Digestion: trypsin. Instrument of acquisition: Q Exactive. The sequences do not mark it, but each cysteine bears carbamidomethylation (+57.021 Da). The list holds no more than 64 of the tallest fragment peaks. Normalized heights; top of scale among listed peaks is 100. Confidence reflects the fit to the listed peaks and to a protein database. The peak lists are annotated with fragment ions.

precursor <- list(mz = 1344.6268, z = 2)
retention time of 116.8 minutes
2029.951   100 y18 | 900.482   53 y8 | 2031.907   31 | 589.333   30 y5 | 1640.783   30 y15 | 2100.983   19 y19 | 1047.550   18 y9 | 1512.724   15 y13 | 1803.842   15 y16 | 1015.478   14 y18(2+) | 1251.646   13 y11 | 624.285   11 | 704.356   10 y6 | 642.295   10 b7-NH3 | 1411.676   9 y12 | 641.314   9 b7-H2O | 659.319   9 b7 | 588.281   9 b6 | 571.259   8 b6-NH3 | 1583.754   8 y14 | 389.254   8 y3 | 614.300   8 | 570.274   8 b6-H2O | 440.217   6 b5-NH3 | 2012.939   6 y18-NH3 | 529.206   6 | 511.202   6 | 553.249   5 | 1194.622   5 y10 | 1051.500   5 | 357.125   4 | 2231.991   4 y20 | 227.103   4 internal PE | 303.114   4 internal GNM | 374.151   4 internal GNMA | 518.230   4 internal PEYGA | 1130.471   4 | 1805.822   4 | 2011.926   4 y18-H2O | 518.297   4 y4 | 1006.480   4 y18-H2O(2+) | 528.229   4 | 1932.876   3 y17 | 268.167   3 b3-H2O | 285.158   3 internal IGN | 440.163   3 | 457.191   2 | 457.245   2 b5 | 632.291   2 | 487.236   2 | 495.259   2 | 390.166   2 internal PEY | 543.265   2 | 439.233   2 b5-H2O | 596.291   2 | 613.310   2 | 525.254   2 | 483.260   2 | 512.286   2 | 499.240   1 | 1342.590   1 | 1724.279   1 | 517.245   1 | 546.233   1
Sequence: ATIGNMAPEYGATCGFFPVDAETIR
Certainty: 0.99
Modified residues: only the fixed ones; Theoretical neutral mass: 2687.2360 Da; Mass error: +1.1 ppm; Intensity explained: 80%; Bonds covered: 17 of 24; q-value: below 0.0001; Observed mass: 2687.239 Da; Residues whose order the peaks leave open: A1-N5, P18-V19, T23-R25